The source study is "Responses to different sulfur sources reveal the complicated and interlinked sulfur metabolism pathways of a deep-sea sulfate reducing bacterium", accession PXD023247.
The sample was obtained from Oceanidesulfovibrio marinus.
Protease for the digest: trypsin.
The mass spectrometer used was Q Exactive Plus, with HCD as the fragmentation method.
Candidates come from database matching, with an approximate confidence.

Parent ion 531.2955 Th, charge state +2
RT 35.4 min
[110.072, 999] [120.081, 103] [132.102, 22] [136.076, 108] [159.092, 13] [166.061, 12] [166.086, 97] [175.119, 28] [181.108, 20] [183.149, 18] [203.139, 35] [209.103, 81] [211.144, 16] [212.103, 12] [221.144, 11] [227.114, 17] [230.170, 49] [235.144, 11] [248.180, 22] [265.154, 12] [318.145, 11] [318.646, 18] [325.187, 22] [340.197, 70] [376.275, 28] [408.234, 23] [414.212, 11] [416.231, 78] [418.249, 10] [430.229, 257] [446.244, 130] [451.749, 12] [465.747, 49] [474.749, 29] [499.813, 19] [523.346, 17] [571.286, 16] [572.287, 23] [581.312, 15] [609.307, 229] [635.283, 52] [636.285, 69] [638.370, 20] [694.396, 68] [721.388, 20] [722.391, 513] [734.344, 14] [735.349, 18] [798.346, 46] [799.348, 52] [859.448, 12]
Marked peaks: 132.102 [y1 +L], 203.139 [y2 +A], 340.197 [y3 +H], 446.244 [b2 +[+229.1629]-TD], 609.307 [b3 +Y], 722.391 [b4 +L], 859.448 [b5 +H], 430.229 [b5(2+)], 465.747 [b6(2+) +A], 418.249 [a2], 581.312 [a3], 694.396 [a4], 181.108 [int HA-CO], 209.103 [int HA], 414.212 [int YLH], 110.072 [immonium H], 136.076 [immonium Y], 230.170 [tag ion]
Peptide call: [+229.1629]-TDYLHAL
Reliability: 90%
Formula: C46[13C]4H77N10[15N]O14
Calculated mass: 1060.5756 Da
Explained intensity: 74%
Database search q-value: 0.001
From protein: NADH-quinone oxidoreductase subunit D (nuoD, A0ABX6NP24)
Specificity: one end was not made by the enzyme